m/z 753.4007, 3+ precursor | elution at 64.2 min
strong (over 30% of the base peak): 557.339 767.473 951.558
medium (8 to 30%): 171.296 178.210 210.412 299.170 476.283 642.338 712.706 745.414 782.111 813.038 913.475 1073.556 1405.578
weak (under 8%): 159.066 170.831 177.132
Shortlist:
- AGAVVFATSGMDSLPSPLPTALR (0.60)
- other (0.40)
Fragment annotation: 557.339 = y5; 767.473 = y7; 951.558 = y9; 476.283 = y9++; 299.170 = b4

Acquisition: Source species: Mycolicibacterium smegmatis. The sample: material: cells; genotype: CarD-FLAG; treatment: anhydrotetracycline induction; dose: 1 ng/mL anhydrotetracycline; time: stationary phase (24 h); medium: Middlebrook 7H9 with 0.2% glycerol and 0.05% Tween 80; extract: anti-FLAG immunoprecipitation eluate. The protein sample was treated with trypsin for digestion. Instrument and fragmentation method: Orbitrap Fusion Lumos, HCD.